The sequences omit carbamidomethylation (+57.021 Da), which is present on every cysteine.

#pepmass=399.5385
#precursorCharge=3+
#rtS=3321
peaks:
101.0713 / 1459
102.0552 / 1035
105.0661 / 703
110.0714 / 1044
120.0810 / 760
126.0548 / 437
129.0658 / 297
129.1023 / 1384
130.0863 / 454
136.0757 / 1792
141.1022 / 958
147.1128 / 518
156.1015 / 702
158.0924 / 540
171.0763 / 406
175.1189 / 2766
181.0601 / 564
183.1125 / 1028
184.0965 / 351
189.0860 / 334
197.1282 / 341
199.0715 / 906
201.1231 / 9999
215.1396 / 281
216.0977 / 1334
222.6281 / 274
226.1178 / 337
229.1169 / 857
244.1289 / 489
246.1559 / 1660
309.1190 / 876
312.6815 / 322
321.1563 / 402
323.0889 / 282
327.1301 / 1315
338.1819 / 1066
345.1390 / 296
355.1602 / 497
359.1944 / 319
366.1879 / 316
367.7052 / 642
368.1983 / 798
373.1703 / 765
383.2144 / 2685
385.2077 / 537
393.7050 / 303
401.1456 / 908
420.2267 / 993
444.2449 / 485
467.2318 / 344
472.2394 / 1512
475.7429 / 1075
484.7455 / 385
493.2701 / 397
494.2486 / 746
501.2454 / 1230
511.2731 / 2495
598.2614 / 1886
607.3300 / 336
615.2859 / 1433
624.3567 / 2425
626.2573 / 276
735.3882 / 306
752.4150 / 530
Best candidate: DLESQLQHAR (confidence 0.99)
Modifications: none; Molecular formula: C49H81N17O18; Precursor error: -0.7 ppm; Intensity explained: 57%; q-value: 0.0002; Source protein: Uncharacterized protein (D9Q98_004762, A0A9D4YXR7); Protein's organism: Chlorella vulgaris; Neutral mass: 1195.594 Da; Stretches of unproven order: D1-L2
Marked peaks: immonium Q (101.0713) | immonium E (102.0552) | immonium H (110.0714) | y1-NH3 (158.0924) | y1 (175.1189) | a2 (201.1231) | int(SQ) (216.0977) | b2 (229.1169) | y2 (246.1559) | y5²⁺ (312.6815) | int(ESQ-H2O) (327.1301) | int(ESQ) (345.1390) | y3-NH3 (366.1879) | y6-NH3²⁺ (368.1983) | y3 (383.2144) | y7²⁺ (420.2267) | y8-H2O²⁺ (475.7429) | y8²⁺ (484.7455) | y4-NH3 (494.2486) | y4 (511.2731) | y5-NH3 (607.3300) | y5 (624.3567) | y6-NH3 (735.3882) | y6 (752.4150)

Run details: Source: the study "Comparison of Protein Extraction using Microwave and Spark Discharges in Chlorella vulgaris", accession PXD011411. Sample origin: Chlorella vulgaris. Conditions of this sample: material: whole cells; treatment: spark discharge; extract: pellet; time: directly processed. Peptides were produced with trypsin as the protease. Fragmentation was carried out by HCD, with Q Exactive as the instrument.